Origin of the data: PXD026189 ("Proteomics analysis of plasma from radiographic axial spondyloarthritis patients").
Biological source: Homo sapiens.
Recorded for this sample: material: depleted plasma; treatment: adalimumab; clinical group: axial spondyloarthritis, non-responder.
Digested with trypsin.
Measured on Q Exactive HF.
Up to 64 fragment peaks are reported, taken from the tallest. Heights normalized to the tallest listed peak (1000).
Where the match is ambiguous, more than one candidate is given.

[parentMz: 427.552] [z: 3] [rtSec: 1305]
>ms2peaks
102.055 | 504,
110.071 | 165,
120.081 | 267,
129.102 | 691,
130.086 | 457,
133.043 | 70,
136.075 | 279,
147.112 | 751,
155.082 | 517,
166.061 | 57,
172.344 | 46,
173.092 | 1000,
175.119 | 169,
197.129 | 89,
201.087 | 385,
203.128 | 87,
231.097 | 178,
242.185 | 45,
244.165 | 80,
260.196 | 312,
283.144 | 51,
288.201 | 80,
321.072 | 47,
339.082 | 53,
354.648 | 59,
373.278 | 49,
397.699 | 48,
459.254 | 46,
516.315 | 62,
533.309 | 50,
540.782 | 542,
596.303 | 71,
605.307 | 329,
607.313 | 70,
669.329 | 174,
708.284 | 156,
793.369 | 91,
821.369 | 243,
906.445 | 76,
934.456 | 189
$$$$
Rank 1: AEYRNNC[Carbamidomethyl]LLK
ID confidence: 99%
Modified residues: carbamidomethylation on C7
Formula: C54H89N17O17S
Theoretical neutral mass: 1279.6343 Da
Explained intensity: 65%
Source protein: Plasma kallikrein (KLKB1, P03952)
Taxon: Homo sapiens
Neutral mass: 1279.634 Da
What each peak is: 102.055 imm(E), 129.102 y1-H2O, 130.086 y1-NH3, 133.043 imm(C(cam)), 136.075 imm(Y), 147.112 y1, 173.092 a2, 201.087 b2, 242.185 y2-H2O, 260.196 y2, 373.278 y3, 459.254 y7(2+), 533.309 y4, 540.782 y8(2+), 596.303 y9-H2O(2+), 605.307 y9(2+)